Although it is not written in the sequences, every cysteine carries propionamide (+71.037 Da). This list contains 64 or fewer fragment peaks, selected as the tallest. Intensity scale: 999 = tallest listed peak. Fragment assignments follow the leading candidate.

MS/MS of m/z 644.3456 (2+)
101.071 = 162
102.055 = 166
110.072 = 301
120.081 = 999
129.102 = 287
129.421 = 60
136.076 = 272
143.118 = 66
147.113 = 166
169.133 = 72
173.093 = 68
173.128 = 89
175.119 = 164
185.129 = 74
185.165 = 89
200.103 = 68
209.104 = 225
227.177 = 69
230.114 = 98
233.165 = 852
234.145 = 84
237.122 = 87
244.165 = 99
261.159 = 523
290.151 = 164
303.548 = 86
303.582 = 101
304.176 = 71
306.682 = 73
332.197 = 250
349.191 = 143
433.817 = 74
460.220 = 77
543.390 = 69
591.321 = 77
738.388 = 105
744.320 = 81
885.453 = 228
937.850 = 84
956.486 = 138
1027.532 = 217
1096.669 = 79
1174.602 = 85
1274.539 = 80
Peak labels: 102.06 [imm E], 120.08 [imm F], 129.10 [y1-H2O+], 147.11 [y1+], 233.17 [a2+], 261.16 [b2+], 290.15 [internal-FAA], 332.20 [b3+], 349.19 [y3+], 460.22 [y4-H2O+], 591.32 [y5+], 738.39 [y6+], 885.45 [y7+], 956.49 [y8+], 1027.53 [y9+], 1174.60 [y10+]
Proposed peptide: LFAAFFLEMAK (confidence 99%)
Formula: C64H94N12O14S
Mass error: +2.6 ppm
Explained intensity: 60%
Protein: Carnosine dipeptidase 1 (CNDP1, F1MWP9)
Taxon: Bos taurus
Precursor neutral mass: 1286.677 Da
Residues the ladder does not order: L7-E8, M9-A10

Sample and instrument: The sample comes from Bos taurus. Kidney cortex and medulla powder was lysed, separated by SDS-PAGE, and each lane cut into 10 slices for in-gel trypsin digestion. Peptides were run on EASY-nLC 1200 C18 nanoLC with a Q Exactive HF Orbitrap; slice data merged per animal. The sample: strain: German Holstein; material: kidney cortex and medulla; medium: total mixed ration, 15% crude protein. Enzyme used for proteolysis: trypsin. Instrument = Q Exactive HF.